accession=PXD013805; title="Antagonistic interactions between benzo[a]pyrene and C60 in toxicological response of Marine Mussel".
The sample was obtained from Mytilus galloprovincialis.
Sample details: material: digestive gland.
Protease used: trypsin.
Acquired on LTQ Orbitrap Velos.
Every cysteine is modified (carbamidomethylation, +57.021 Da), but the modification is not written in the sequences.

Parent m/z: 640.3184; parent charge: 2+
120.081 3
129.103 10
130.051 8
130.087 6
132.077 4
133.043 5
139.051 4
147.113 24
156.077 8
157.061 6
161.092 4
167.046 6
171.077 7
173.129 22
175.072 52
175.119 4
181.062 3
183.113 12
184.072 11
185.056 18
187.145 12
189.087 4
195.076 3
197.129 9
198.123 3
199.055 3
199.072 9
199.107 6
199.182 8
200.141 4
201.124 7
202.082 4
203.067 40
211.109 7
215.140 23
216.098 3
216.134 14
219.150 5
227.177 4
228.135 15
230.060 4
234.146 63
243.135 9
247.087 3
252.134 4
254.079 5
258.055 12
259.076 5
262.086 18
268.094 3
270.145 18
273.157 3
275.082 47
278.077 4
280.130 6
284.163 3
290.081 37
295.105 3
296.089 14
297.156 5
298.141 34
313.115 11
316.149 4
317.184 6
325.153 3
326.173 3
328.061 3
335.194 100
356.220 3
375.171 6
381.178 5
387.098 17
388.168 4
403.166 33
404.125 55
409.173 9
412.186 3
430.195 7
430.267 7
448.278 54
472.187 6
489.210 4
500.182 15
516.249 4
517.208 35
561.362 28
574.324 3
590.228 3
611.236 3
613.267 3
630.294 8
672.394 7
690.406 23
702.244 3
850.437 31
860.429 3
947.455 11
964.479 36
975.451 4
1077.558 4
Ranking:
- DSLNCEIITSK	0.99
Chemical formula: C52H90N14O21S; Error: +7.6 ppm; Intensity explained: 77%; Bonds covered: 9 of 10; Source protein: Adenylyl cyclase-associated protein (MGAL_10B040903, A0A8B6D2D4); Taxon: Mytilus galloprovincialis; Observed mass: 1278.622 Da; Stretches of unproven order: D1-S2
Explained peaks: {"y1": 147.113, "y2": 234.146, "y3": 335.194, "y4": 448.278, "y5": 561.362, "y6": 690.406, "y7": 850.437, "y8": 964.479, "y9": 1077.558, "b2": 203.067, "b3": 316.149, "b4": 430.195, "b5": 590.228, "y1-H2O": 129.103, "y1-NH3": 130.087, "y2-H2O": 216.134, "y3-H2O": 317.184, "y4-H2O": 430.267, "y6-H2O": 672.394, "y8-NH3": 947.455, "b2-H2O": 185.056, "b3-H2O": 298.141, "b4-H2O": 412.186, "b6-NH3": 702.244, "a2": 175.072, "internal TS-CO": 161.092, "internal TS-H2O": 171.077, "internal SL-CO": 173.129, "internal SL-H2O": 183.113, "internal IT-CO": 187.145, "internal TS": 189.087, "internal IT-H2O": 197.129, "internal II-CO": 199.182, "internal LN-CO": 200.141, "internal SL": 201.124, "internal IT": 215.140, "internal II": 227.177, "internal LN": 228.135, "internal EI": 243.135, "internal NC-CO": 247.087, "internal CE-CO": 262.086, "internal NC": 275.082, "internal CE": 290.081, "internal EII": 356.220, "internal LNC": 388.168, "internal CEI": 403.166, "internal NCE": 404.125, "internal CEII": 516.249, "internal LNCE": 517.208, "C(cam) immonium": 133.043}